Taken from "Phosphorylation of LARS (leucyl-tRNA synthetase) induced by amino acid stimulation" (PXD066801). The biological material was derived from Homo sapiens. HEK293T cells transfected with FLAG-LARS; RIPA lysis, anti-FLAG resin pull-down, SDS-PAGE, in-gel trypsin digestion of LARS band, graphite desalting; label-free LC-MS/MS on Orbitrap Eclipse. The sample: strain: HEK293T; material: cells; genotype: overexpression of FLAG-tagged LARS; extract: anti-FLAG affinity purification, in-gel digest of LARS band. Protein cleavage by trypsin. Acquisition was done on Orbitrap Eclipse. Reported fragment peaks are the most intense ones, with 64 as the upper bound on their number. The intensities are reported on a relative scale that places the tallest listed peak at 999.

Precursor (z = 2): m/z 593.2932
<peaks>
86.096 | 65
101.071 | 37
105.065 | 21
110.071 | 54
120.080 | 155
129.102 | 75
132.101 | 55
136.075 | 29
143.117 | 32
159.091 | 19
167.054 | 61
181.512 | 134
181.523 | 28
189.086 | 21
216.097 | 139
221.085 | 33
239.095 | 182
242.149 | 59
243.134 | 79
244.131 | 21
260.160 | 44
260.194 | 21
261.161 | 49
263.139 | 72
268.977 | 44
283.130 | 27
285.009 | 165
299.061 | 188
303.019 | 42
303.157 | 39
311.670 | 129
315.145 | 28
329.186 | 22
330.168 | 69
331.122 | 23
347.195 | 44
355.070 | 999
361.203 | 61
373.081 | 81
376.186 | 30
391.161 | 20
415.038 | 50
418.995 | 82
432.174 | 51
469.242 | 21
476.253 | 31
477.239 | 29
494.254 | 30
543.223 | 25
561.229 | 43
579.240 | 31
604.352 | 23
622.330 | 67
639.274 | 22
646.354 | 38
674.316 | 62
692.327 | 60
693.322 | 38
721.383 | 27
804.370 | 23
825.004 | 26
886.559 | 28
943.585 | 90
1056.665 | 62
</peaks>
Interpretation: TSQDFLFSQL
Certainty: very strong, 99%
Lower-ranked matches: nothing close
Mods: none
Chemical formula: C54H80N12O18
Theoretical neutral mass: 1184.5714 Da
Intensity explained: 24%
Bonds covered: 7 of 9
Precursor neutral mass: 1184.572 Da
Cleavage: one end was not made by the enzyme
Residues the ladder does not order: T1-S2, Q3-D4
Fragment ions: {"imm. L/I": 86.096, "imm. Q": 101.071, "imm. F": 120.080, "y1": 132.101, "b2": 189.086, "y2-18": 242.149, "y2-17": 243.134, "y2": 260.160, "y3-18": 329.186, "y3-17": 330.168, "int(SQD)": 331.122, "y3": 347.195, "int(DFL)": 376.186, "int(QDF)": 391.161, "b4": 432.174, "y4-18": 476.253, "y4-17": 477.239, "y4": 494.254, "b5-18": 561.229, "b5": 579.240, "b6-18": 674.316, "b6": 692.327}